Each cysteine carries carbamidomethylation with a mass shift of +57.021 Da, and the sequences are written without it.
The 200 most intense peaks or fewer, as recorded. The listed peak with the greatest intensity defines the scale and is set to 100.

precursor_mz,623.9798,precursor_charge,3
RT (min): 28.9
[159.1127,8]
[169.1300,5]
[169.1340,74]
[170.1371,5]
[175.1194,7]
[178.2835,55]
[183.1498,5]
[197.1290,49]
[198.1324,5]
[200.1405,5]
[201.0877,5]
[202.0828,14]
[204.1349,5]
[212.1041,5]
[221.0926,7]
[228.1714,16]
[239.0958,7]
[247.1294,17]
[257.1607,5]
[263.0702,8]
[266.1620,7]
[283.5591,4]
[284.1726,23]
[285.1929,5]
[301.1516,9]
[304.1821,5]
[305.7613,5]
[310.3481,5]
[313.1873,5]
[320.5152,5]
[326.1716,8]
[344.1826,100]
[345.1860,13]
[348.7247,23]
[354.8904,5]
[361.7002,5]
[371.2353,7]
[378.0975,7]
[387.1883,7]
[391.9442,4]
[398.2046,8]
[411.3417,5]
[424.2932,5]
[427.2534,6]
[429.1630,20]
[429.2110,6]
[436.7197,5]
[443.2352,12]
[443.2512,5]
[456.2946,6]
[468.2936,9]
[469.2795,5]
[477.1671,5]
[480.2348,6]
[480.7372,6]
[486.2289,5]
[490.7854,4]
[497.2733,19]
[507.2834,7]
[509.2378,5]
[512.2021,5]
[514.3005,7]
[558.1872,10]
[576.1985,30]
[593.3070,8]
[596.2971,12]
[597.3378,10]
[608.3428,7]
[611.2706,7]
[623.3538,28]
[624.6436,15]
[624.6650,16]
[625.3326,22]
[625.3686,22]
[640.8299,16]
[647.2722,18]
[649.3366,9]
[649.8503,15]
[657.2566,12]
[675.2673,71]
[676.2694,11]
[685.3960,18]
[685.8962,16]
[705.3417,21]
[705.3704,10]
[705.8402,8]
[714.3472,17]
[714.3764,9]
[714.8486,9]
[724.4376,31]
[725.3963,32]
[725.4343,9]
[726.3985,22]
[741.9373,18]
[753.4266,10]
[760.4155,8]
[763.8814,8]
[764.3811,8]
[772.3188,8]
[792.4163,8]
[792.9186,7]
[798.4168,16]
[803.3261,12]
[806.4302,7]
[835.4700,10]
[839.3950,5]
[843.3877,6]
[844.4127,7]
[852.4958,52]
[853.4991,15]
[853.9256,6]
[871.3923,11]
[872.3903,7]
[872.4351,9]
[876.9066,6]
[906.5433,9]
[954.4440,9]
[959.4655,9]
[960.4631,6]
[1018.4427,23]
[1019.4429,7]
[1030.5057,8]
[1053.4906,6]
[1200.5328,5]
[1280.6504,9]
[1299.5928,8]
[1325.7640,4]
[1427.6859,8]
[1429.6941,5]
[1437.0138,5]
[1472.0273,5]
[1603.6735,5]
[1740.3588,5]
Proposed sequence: VKPVSNVQPTDDM[Oxidation]VPVE
Estimated confidence: very strong
Chemical formula: C80H132N20O29S
Monoisotopic mass: 1868.9190 Da
Mass error: -0.8 ppm
Cleavages seen: 9 of 16
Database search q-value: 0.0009
Observed mass: 1868.918 Da
Matched peaks:
| m/z | ion |
|---|---|
| 204.1349 | b(4)-NH3++ |
| 228.1714 | b(2) |
| 247.1294 | y(2) |
| 301.1516 | internal-VSN |
| 304.1821 | b(6)-H2O++ |
| 313.1873 | b(6)++ |
| 326.1716 | y(3)-H2O |
| 344.1826 | y(3) |
| 345.1860 | y(3) isotope |
| 378.0975 | internal-DDM[Oxidation] |
| 398.2046 | internal-PVSN |
| 424.2932 | b(4) |
| 429.1630 | internal-PTDD |
| 429.2110 | internal-SNVQ |
| 443.2352 | internal-M[Oxidation]VPV |
| 443.2512 | y(4) |
| 477.1671 | internal-DDM[Oxidation]V |
| 497.2733 | internal-PVSNV |
| 576.1985 | internal-PTDDM[Oxidation] |
| 608.3428 | b(6)-NH3 |
| 625.3326 | internal-PVSNVQ |
| 640.8299 | b(12)++ |
| 675.2673 | internal-PTDDM[Oxidation]V |
| 676.2694 | internal-PTDDM[Oxidation]V isotope |
| 705.3417 | b(13)-H2O++ |
| 705.8402 | b(13)-H2O++ isotope |
| 714.3472 | b(13)++ |
| 714.8486 | b(13)++ isotope |
| 724.4376 | b(7) |
| 725.4343 | b(7) isotope |
| 763.8814 | b(14)++ |
| 764.3811 | b(14)++ isotope |
| 835.4700 | b(8)-NH3 |
| 852.4958 | b(8) |
| 853.4991 | b(8) isotope |
| 954.4440 | y(9)-CH4SO |
| 1018.4427 | y(9) |
| 1019.4429 | y(9) isotope |
| 1280.6504 | b(12) |
| 1427.6859 | b(13) |

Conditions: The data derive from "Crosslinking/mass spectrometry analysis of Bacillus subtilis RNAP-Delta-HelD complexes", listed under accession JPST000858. Recorded for this sample: organism: Bacillus subtilis; material: purified RNA polymerase complex; genotype: RNAP from helD and rpoE (delta) deletion strain; treatment: delta added; extract: SEC-enriched crosslinked peptides; fraction: SEC fraction 8. The enzyme used for digestion was trypsin. Recorded on Orbitrap Fusion Lumos.